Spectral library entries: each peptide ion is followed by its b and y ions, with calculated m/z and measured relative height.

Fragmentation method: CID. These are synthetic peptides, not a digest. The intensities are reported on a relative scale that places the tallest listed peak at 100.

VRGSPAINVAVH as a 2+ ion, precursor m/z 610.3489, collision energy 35
255.15 9 y2
256.18 3 b2
284.66 1 b6^2
326.18 6 y3
341.21 1 b7^2
398.23 12 b8^2
400.23 2 b4
425.25 6 y4
447.76 31 b9^2
483.28 18 b10^2
497.28 2 b5
532.81 5 b11^2
539.29 6 y5
560.81 1 y11^2
568.32 5 b6
652.38 2 y6
681.40 10 b7
795.45 14 b8
820.47 4 y8
894.52 13 b9
964.52 4 y10
965.55 41 b10
1064.62 100 b11

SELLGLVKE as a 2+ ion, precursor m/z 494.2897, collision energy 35
148.06 15 y1
217.08 34 b2
244.66 2 y4^2
276.16 39 y2
329.71 2 y6^2
330.17 43 b3
375.22 21 y3
386.25 3 y7^2
420.76 41 b8^2
443.25 38 b4
450.77 10 y8^2
488.31 14 y4
500.27 2 b5
545.33 74 y5
613.36 23 b6
658.41 35 y6
712.42 100 b7
771.50 48 y7
840.52 55 b8

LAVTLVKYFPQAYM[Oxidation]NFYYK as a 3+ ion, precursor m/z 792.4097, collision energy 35
284.20 2 b3
310.18 5 y2
367.68 2 y5^2
385.24 4 b4
473.24 7 y3
498.33 12 b5
522.73 10 y7^2
558.25 11 y8^2
566.84 1 b10^2
597.40 10 b6
620.31 3 y4
622.28 2 y9^2
630.87 8 b11^2
666.39 13 b12^2
670.80 68 y10^2
725.49 8 b7
734.35 15 y5
744.34 14 y11^2
747.92 8 b13^2
821.44 7 b14^2
825.87 8 y12^2
878.46 3 b15^2
881.39 18 y6
888.56 8 b8
889.92 18 y13^2
939.45 100 y14^2
951.99 18 b16^2
995.99 31 y15^2
1033.53 19 b17^2
1035.62 53 b9
1044.45 28 y7
1046.52 72 y16^2
1096.05 48 y17^2
1115.49 36 y8
1131.57 4 y18^2
1132.68 3 b10
1243.55 3 y9
1260.74 5 b11
1331.77 4 b12
1340.60 5 y10

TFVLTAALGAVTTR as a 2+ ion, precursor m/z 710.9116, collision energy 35
249.12 3 b2
276.17 7 y2
348.19 5 b3
359.22 1 y7^2
377.21 30 y3
461.28 3 b4
476.28 28 y4
547.32 32 y5
562.32 4 b5
586.85 7 y12^2
604.34 100 y6
633.36 9 b6
660.39 3 y13^2
717.43 19 y7
788.46 23 y8
817.48 40 b8
859.50 13 y9
874.50 19 b9
945.54 19 b10
960.55 14 y10
1044.61 24 b11
1073.63 7 y11
1145.66 11 b12
1172.70 3 y12
1246.70 4 b13

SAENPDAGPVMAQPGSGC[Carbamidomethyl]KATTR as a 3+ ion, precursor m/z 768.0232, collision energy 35
288.12 1 b3
402.16 6 b4
499.21 1 b5
517.76 5 y10^2
576.35 1 y5
614.24 1 b6
617.30 4 y12^2
682.82 4 y13^2
685.28 3 b7
732.36 3 y14^2
736.38 4 y6
742.30 3 b8
780.88 14 y15^2
809.40 36 y16^2
844.91 10 y17^2
902.43 8 y18^2
950.95 100 y19^2
1007.98 17 y20^2
1034.50 4 y10
1072.50 4 y21^2

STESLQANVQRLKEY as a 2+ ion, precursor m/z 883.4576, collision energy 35
624.84 6 y10^2
664.35 11 b12^2
681.38 22 y11^2
708.40 33 y5
717.34 6 b7
724.90 50 y12^2
789.42 22 y13^2
831.38 22 b8
836.46 61 y6
839.94 11 y14^2
930.45 17 b9
935.53 28 y7
1049.57 67 y8
1120.61 100 y9
1248.67 67 y10
1361.75 11 y11

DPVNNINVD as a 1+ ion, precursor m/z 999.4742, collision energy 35
426.20 1 b4
540.24 4 b5
653.33 35 b6
688.33 5 y6
767.37 13 b7
866.44 100 b8
884.45 3 y8

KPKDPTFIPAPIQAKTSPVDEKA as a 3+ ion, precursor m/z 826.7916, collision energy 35
329.67 1 y6^2
347.19 11 y3
354.25 2 b3
373.19 1 y7^2
407.73 1 b7^2
462.22 4 y4
464.27 2 b8^2
469.28 11 b4
487.76 1 y9^2
512.79 5 b9^2
523.28 1 y10^2
548.31 7 b10^2
561.29 1 y5
587.31 3 y11^2
596.84 4 b11^2
653.38 5 b12^2
658.34 11 y6
667.38 2 b6
692.38 30 y13^2
717.41 10 b13^2
727.90 4 y14^2
745.37 10 y7
752.93 15 b14^2
776.42 41 y15^2
814.45 14 b7
816.98 4 b15^2
832.96 2 y16^2
846.42 17 y8
867.50 7 b16^2
906.50 2 y17^2
911.02 13 b17^2
927.53 45 b8
957.02 7 y18^2
974.52 13 y9
1005.55 76 y19^2
1009.08 17 b19^2
1024.58 3 b9
1045.55 12 y10
1063.06 24 y20^2
1066.59 100 b20^2
1095.62 29 b10
1127.11 25 y21^2
1131.11 53 b21^2
1173.61 6 y11
1175.64 7 y22^2
1286.70 2 y12
1305.76 5 b12
1383.75 10 y13
1433.82 2 b13
1454.78 2 y14
1504.85 2 b14
1551.84 13 y15
1664.92 2 y16

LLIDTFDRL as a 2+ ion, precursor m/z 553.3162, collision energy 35
227.18 35 b2
288.20 7 y2
340.26 9 b3
403.23 9 y3
440.23 12 y7^2
455.29 9 b4
487.77 23 b8^2
496.77 10 y8^2
651.35 17 y5
703.40 3 b6
766.37 56 y6
818.43 3 b7
879.46 100 y7
974.53 5 b8
992.54 3 y8